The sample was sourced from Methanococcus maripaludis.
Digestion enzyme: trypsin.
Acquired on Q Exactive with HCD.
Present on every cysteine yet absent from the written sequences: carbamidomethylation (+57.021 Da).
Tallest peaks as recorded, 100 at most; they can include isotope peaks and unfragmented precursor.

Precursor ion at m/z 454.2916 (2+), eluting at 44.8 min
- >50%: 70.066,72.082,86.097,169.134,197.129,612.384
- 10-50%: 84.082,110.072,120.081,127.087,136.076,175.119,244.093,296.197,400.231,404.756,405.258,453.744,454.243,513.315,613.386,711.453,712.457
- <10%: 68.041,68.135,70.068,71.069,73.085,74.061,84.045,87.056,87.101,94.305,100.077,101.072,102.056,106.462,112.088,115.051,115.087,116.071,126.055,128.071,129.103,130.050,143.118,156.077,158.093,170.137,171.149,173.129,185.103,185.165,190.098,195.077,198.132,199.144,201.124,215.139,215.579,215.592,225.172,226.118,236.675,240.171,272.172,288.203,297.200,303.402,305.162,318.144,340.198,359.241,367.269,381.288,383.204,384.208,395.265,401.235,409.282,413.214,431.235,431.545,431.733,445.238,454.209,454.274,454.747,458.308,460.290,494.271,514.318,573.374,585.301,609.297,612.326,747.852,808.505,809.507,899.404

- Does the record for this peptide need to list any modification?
  Modifications to report: none.

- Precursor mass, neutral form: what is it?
  906.569 Da, the result of (m/z minus 1.00728) times 2.

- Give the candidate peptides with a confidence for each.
  VPVVLPQR
How sure: near certain

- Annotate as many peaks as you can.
    175.12 y1 +R
  400.23 y3 +PQ
  513.32 y4 +L
  612.38 y5 +V
  711.45 y6 +V
  808.51 y7 +P
  404.76 y7++
  197.13 b2 +VP
  296.20 b3 +V
  395.27 b4 +V
  158.09 y1-NH3
  383.20 y3-NH3
  169.13 a2
  367.27 a4
  171.15 VV-CO internal
  199.14 VV internal
  226.12 PQ internal
  409.28 PVVL internal
  70.07 imm P
  72.08 imm V
  84.05 imm Q-NH3
  86.10 imm L/I
  101.07 imm Q
  112.09 imm R-NH3
  71.07 imm P M+1
  73.09 imm V M+1
  87.10 imm L/I M+1
  170.14 a2 M+1
  198.13 b2 M+1
  297.20 b3 M+1
  384.21 y3-NH3 M+1
  401.24 y3 M+1
  405.26 y7++ M+1
  514.32 y4 M+1
  613.39 y5 M+1
  712.46 y6 M+1
  809.51 y7 M+1

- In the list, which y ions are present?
  y1, y3, y4, y5, y6 and y7.

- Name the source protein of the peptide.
  L-lysine 2,3-aminomutase (ablA, Q6LYX4), residues 214 to 221.

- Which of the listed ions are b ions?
  b2, b3 and b4.

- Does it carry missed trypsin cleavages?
  No missed sites.